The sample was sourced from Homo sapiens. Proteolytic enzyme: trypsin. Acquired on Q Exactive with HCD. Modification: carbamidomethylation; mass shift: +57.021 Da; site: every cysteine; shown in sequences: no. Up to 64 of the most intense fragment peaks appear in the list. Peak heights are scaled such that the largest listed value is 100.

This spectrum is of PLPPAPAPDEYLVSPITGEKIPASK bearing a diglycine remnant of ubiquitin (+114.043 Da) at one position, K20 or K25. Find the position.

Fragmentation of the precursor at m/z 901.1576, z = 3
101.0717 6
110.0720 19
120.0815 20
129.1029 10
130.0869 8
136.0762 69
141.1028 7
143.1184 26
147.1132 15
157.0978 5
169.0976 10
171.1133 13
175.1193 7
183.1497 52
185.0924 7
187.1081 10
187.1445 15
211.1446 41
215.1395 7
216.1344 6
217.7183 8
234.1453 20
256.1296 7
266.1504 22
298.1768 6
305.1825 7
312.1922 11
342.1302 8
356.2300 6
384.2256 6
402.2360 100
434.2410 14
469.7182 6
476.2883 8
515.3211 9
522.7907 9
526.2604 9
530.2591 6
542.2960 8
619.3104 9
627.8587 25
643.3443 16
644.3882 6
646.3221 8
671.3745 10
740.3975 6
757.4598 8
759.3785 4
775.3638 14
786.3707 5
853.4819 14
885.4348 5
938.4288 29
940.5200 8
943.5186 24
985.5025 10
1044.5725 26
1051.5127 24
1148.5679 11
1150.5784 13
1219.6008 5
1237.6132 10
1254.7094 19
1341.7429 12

The observation of y1 at 147.1132, y2 at 234.1453 and y4 at 402.2360 is consistent with K20 and inconsistent with K25. The position is K20, as in PLPPAPAPDEYLVSPITGEK[+114.0429]IPASK.

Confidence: very high, 99%
Ion assignments: 129.1029 is y1-H2O; 130.0869 is y1-NH3; 136.0762 is imm(Y); 141.1028 is internal PA-CO; 147.1132 is y1; 157.0978 is internal SP-CO; 169.0976 is internal PA; 183.1497 is a2; 185.0924 is internal SP; 187.1081 is internal VS; 187.1445 is internal IT-CO; 211.1446 is b2; 215.1395 is internal IT; 216.1344 is y2-H2O; 234.1453 is y2; 256.1296 is internal PAS; 266.1504 is internal PPA; 298.1768 is internal SPI; 305.1825 is y3; 312.1922 is internal PIT; 342.1302 is internal PDE; 356.2300 is internal K[+114.0429]I; 384.2256 is y4-H2O; 402.2360 is y4; 434.2410 is internal PPAPA; 476.2883 is b5; 515.3211 is y5; 522.7907 is y9++; 530.2591 is internal TGEK[+114.0429]; 542.2960 is internal GEK[+114.0429]I; 627.8587 is y11++; 671.3745 is y12++; 740.3975 is internal PITGEK[+114.0429]; 757.4598 is y6; 943.5186 is y8; 985.5025 is b10; 1044.5725 is y9; 1148.5679 is b11; 1254.7094 is y11; 1341.7429 is y12